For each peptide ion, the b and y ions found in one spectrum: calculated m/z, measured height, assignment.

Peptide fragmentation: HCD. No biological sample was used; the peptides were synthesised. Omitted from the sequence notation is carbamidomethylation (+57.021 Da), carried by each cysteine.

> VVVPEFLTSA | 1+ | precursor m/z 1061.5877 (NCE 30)
885.508 (3%) "b8"
863.451 (15%) "y8"
784.460 (9%) "b7"
764.383 (100%) "y7"
671.376 (21%) "b6"
538.287 (13%) "y5"
524.308 (7%) "b5"
395.265 (7%) "b4"
298.213 (24%) "b3"
278.135 (16%) "y3"
199.144 (58%) "b2"
177.087 (4%) "y2"

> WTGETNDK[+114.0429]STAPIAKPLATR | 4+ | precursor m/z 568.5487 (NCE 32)
1138.694 (2%) "y11"
966.609 (22%) "y9"
899.495 (6%) "y16++"
869.557 (5%) "y8"
848.971 (7%) "y15++"
804.316 (4%) "b7"
791.949 (7%) "y14++"
756.473 (28%) "y7"
734.436 (11%) "y13++"
695.703 (16%) "y19+++"
685.436 (15%) "y6"
662.020 (17%) "y18+++"
643.013 (7%) "y17+++"
613.367 (67%) "y12++"
599.999 (9%) "y16+++"
569.851 (20%) "y11++"
557.341 (100%) "y5"
528.302 (4%) "y14+++"
519.327 (17%) "y10++"
489.960 (3%) "y13+++"
483.808 (69%) "y9++"
460.288 (6%) "y4"
378.740 (3%) "y7++"
347.204 (4%) "y3"
343.221 (4%) "y6++"
322.875 (8%) "y9+++"
288.134 (8%) "b2"
279.174 (15%) "y5++"
175.119 (7%) "y1"

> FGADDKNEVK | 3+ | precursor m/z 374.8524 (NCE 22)
847.416 (2%) "y7"
732.389 (1%) "y6"
617.362 (1%) "y5"
488.241 (100%) "y9++"
459.730 (17%) "y8++"
439.188 (2%) "b8++"
424.211 (7%) "y7++"
391.161 (7%) "b4"
366.698 (26%) "y6++"
309.184 (3%) "y5++"
276.134 (3%) "b3"
246.181 (10%) "y2"
205.097 (7%) "b2"
147.113 (6%) "y1"

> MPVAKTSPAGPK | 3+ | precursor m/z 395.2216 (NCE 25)
955.557 (2%) "y10"
856.489 (14%) "y9"
785.452 (4%) "y8"
657.357 (11%) "y7"
556.309 (4%) "y6"
527.301 (51%) "b5"
526.809 (100%) "y11++"
478.282 (16%) "y10++"
469.277 (8%) "y5"
428.748 (9%) "y9++"
393.229 (3%) "y8++"
372.224 (1%) "y4"
328.169 (1%) "b3"
301.187 (2%) "y3"
244.166 (2%) "y2"
235.142 (4%) "y5++"
229.101 (1%) "b2"

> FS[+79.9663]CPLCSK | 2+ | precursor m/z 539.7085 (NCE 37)
764.343 (6%) "y6"
604.312 (100%) "y5"
507.260 (18%) "y4"
394.175 (62%) "y3"
315.074 (3%) "b2"
302.660 (18%) "y5++"
234.145 (15%) "y2"
147.113 (9%) "y1"

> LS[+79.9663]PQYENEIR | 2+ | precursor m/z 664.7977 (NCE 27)
1048.506 (25%) "y8"
951.453 (47%) "y7"
823.394 (68%) "y6"
660.331 (34%) "y5"
531.289 (16%) "y4"
524.757 (100%) "y8++"
506.201 (3%) "b4"
476.230 (1%) "y7++"
417.246 (2%) "y3"
288.203 (15%) "y2"
281.090 (10%) "b2"
175.119 (7%) "y1"

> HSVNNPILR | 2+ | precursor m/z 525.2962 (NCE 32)
912.526 (100%) "y8"
875.473 (1%) "b8"
825.494 (53%) "y7"
762.389 (3%) "b7"
726.426 (32%) "y6"
612.383 (9%) "y5"
552.253 (11%) "b5"
498.340 (16%) "y4"
438.210 (2%) "b4"
324.167 (4%) "b3"
288.203 (3%) "y2"
225.098 (50%) "b2"
175.119 (21%) "y1"

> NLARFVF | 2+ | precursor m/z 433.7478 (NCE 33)
752.445 (13%) "y6"
701.409 (8%) "b6"
639.361 (100%) "y5"
602.341 (14%) "b5"
568.324 (13%) "y4"
455.272 (10%) "b4"
320.184 (9%) "y5++"
265.155 (3%) "y2"
228.134 (7%) "b2"
166.086 (38%) "y1"

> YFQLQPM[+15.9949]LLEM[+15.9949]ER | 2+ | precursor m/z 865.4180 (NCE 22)
1419.697 (2%) "y11"
1291.638 (11%) "y10"
1178.554 (18%) "y9"
1150.597 (1%) "b9"
1050.496 (100%) "y8"
1037.512 (1%) "b8"
953.443 (1%) "y7"
806.408 (2%) "y6"
783.886 (2%) "y12++"
710.352 (10%) "y11++"
693.324 (5%) "y5"
680.340 (32%) "b5"
589.781 (2%) "y9++"
580.240 (6%) "y4"
552.282 (18%) "b4"
525.752 (5%) "y8++"
451.197 (3%) "y3"
439.198 (31%) "b3"
311.139 (5%) "b2"
175.119 (1%) "y1"

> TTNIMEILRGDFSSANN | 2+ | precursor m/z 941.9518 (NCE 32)
1453.674 (29%) "y13"
1322.634 (27%) "y12"
1193.591 (28%) "y11"
1080.507 (63%) "y10"
967.423 (100%) "y9"
916.481 (4%) "b8"
803.397 (13%) "b7"
690.313 (19%) "b6"
561.270 (17%) "b5"
430.230 (26%) "b4"
318.141 (4%) "y3"
317.146 (30%) "b3"
203.103 (8%) "b2"

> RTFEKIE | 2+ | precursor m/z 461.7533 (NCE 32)
775.446 (5%) "b6"
662.362 (100%) "b5"
534.267 (51%) "b4"
405.224 (11%) "b3"
389.239 (2%) "y3"
388.227 (38%) "b6++"
331.685 (3%) "b5++"
261.145 (16%) "y2"
258.156 (2%) "b2"
148.060 (17%) "y1"